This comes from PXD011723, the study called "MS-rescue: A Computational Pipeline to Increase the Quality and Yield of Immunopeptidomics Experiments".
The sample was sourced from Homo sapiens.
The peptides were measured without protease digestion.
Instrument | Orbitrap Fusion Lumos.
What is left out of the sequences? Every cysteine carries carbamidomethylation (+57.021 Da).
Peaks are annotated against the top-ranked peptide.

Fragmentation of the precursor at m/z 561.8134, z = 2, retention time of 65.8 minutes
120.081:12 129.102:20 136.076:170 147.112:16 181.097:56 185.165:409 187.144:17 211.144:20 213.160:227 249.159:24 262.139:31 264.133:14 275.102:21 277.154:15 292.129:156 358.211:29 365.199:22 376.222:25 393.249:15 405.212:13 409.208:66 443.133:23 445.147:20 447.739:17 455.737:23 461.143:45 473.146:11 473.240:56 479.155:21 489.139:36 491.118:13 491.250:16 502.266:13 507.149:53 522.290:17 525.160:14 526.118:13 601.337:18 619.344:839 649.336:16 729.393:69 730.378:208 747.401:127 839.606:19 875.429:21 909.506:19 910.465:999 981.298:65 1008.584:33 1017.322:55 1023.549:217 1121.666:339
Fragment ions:
147.112 → y1 +K
262.139 → y2 +D
409.208 → y3 +F
522.290 → y4 +L
619.344 → y5 +P
747.401 → y6 +Q
910.465 → y7 +Y
455.737 → y7^2
1023.549 → y8 +L
213.160 → b2 +VL
376.222 → b3 +Y
601.337 → b5 +QP
129.102 → y1-18
729.393 → y6-18
730.378 → y6-17
365.199 → y6-18^2
358.211 → b3-18
185.165 → a2
211.144 → int(PL)
249.159 → int(LY-28)
264.133 → int(YQ-28)
277.154 → int(LY)
292.129 → int(YQ)
405.212 → int(LYQ)
473.240 → int(PLFD)
502.266 → int(LYQP)
120.081 → F immonium
136.076 → Y immonium
Sequence: VLYQPLFDK, probability 99%
Backbone bonds with an ion: 8 of 8
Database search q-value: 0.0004